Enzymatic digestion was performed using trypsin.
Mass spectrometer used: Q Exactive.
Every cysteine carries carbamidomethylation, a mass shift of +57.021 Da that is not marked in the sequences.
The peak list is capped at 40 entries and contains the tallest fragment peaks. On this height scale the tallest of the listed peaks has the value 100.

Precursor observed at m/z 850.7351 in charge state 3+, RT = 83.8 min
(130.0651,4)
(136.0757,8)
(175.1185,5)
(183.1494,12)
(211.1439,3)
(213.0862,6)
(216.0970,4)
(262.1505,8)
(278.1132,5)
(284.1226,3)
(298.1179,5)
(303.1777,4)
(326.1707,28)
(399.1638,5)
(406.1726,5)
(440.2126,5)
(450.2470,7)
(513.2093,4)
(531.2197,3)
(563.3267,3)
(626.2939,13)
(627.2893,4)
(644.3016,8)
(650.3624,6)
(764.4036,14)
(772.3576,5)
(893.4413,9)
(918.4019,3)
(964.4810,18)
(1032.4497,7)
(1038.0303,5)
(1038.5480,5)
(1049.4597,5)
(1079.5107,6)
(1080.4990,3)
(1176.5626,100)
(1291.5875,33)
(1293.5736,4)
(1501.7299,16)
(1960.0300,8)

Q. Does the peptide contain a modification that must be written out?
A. No, none.

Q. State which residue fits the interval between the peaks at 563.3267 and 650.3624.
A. Gap of 87.0357 observed, consistent with residue mass 87.0320 for serine (S).

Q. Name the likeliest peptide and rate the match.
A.
#1 EWTNIQYNPIDPDAENSLFQR - 99%

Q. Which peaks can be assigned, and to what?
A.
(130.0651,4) [none]
(136.0757,8) [imm Y]
(175.1185,5) [y1]
(183.1494,12) [int(PI-CO)]
(211.1439,3) [int(PI)]
(213.0862,6) [int(DP)]
(216.0970,4) [int(TN)]
(262.1505,8) [none]
(278.1132,5) [int(YN)]
(284.1226,3) [int(PDA)]
(298.1179,5) [b2-H2O]
(303.1777,4) [y2]
(326.1707,28) [int(PID)]
(399.1638,5) [b3-H2O]
(406.1726,5) [int(QYN)]
(440.2126,5) [int(NPID)]
(450.2470,7) [y3]
(513.2093,4) [b4-H2O]
(531.2197,3) [b4]
(563.3267,3) [y4]
(626.2939,13) [b5-H2O]
(627.2893,4) [none]
(644.3016,8) [b5]
(650.3624,6) [y5]
(764.4036,14) [y6]
(772.3576,5) [b6]
(893.4413,9) [y7]
(918.4019,3) [b7-NH3]
(964.4810,18) [y8]
(1032.4497,7) [b8-NH3]
(1038.0303,5) [none]
(1038.5480,5) [none]
(1049.4597,5) [b8]
(1079.5107,6) [y9]
(1080.4990,3) [none]
(1176.5626,100) [y10]
(1291.5875,33) [y11]
(1293.5736,4) [none]
(1501.7299,16) [y13]
(1960.0300,8) [none]

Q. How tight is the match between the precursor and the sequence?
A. Calculation gives m/z 850.7347, hence an error of +0.5 ppm.